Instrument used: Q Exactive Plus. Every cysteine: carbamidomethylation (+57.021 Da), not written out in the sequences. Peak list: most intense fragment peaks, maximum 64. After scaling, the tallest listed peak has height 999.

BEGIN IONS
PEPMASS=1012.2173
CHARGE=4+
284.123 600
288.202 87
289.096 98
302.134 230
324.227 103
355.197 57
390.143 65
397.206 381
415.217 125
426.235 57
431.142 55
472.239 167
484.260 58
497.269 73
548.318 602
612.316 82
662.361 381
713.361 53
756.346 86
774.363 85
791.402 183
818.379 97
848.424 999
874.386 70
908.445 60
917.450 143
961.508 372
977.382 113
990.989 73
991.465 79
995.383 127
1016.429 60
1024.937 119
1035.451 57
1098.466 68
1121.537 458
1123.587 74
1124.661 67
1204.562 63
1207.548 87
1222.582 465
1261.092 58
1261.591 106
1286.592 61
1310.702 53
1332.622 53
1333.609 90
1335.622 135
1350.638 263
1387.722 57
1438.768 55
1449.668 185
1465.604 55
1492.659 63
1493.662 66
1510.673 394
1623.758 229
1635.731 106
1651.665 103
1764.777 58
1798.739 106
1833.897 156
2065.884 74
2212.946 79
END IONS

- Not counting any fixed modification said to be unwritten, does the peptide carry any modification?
  Yes, report acetylation on the N-terminus.

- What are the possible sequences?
  (ac)-ATSLGSNTYNRQNWEDADFPILCQTCLGENPYIR - 99%

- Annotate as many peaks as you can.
  b_3-H2O+ at 284.12, y_2+ at 288.20, internal CQ at 289.10, b_3+ at 302.13, internal PIL at 324.23, internal CQT at 390.14, b_4-H2O+ at 397.21, b_4+ at 415.22, internal EDAD at 431.14, b_5+ at 472.24, internal PILC at 484.26, y_4+ at 548.32, internal PILCQ at 612.32, y_5+ at 662.36, internal PILCQT at 713.36, b_8-H2O+ at 756.35, b_8+ at 774.36, y_6+ at 791.40, b_14++ at 818.38, y_7+ at 848.42, b_15-NH3++ at 874.39, y_15-H2O++ at 908.45, y_15++ at 917.45, y_8+ at 961.51, y_16++ at 990.99, b_18-NH3++ at 1024.94, b_19-NH3++ at 1098.47, y_9+ at 1121.54, y_10+ at 1222.58, y_11-H2O+ at 1332.62, y_11-NH3+ at 1333.61, b_12+ at 1335.62, y_11+ at 1350.64, b_13+ at 1449.67, y_12-H2O+ at 1492.66, y_12-H2O+ iso1 at 1493.66, y_12+ at 1510.67, y_13+ at 1623.76, b_15+ at 1764.78, y_15+ at 1833.90, b_18+ at 2065.88, b_19+ at 2212.95

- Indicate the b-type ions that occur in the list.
  b3, b4, b5, b8, b12, b13, b14, b15, b18 and b19.

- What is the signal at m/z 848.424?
  The peak at m/z 848.424 is assigned to y_7+, which represents the last 7 residues (GENPYIR), charge 1+.